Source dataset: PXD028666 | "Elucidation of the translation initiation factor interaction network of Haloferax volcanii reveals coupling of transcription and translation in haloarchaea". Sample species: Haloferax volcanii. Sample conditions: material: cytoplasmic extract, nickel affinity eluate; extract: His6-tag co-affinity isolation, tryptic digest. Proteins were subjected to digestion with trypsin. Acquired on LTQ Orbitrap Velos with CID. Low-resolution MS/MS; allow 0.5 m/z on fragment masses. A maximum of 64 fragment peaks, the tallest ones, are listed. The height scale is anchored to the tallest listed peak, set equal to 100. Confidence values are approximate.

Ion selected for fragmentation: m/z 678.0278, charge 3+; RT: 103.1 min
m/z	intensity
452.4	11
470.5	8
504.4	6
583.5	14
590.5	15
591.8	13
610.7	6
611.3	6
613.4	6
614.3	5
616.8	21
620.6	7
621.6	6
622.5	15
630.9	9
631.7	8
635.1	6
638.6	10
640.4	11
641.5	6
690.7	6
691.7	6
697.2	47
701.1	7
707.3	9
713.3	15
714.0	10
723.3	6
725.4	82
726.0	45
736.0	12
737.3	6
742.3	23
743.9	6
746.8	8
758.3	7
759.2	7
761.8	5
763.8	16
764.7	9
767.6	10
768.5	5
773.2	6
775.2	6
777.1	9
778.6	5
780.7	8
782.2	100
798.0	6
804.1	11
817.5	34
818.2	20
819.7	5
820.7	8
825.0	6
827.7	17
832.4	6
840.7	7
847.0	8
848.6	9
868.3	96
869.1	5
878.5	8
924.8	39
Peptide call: ALITAIGGGVGDEFDIEKAR [near certain]
Modified residues: none
Molecular formula: C89H146N24O30
Calculated monoisotopic mass: 2031.0637 Da
Share of listed intensity explained: 49%
Bond coverage: 8 of 19
From protein: DNA gyrase subunit B (gyrB, D4GZ01)
Residues: 474-493
Species: Haloferax volcanii
Measured neutral mass: 2031.062 Da
Stretches of unproven order: A1-L2, G8-V10, G11-E13, F14-R20
Fragment assignments: y7 878.5, y10++ 590.5, y13++ 697.2, y14++ 725.4, y15++ 782.2, y16++ 817.5, y17++ 868.3, y18++ 924.8, b5 470.5, b6 583.5, b7 640.4, b5-H2O 452.4, b7 M+1 641.5